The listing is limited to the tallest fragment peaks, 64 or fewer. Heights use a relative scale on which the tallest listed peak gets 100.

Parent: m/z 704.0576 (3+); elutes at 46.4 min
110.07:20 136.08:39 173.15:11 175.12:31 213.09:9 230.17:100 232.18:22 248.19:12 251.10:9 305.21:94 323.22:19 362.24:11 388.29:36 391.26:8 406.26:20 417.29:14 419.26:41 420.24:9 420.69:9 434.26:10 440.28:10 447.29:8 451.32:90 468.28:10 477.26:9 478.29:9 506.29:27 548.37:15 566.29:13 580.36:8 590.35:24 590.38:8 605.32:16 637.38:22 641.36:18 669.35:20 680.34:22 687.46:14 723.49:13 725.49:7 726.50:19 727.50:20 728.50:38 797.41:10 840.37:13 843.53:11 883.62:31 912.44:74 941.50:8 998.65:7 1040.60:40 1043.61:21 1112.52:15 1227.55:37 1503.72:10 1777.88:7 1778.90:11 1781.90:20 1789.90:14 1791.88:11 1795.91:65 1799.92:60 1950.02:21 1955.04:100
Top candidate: [+304.2071]-NSYQDAEDK[+304.2071]K[+304.2071] [very high]
Chemical formula: C73[13C]21H151N17[15N]6O30 | Matched intensity: 34% | Bond coverage: 8 of 9 | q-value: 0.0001 | Source protein: Caldesmon 1 (Cald1, E9QA15) | Protein positions: 175-184 | Precursor neutral mass: 2109.151 Da | Stretches of unproven order: A6-E7
Fragment matches: y1 (451.32), y2 (883.62), y3 (998.65), b1 (419.26), b2 (506.29), b3 (669.35), b4 (797.41), b5 (912.44), b7 (1112.52), b8 (1227.55), a1 (391.26), a2 (478.29), a3 (641.36), imm Y (136.08), whole tag (305.21)

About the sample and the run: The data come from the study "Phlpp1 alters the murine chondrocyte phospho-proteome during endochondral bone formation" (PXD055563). The analysed material came from Mus musculus. Conditions of this sample: material: chondrocytes; extract: total protein (unenriched); fraction: 12. The proteins had been digested by trypsin. The measurements were made on Orbitrap Fusion Lumos.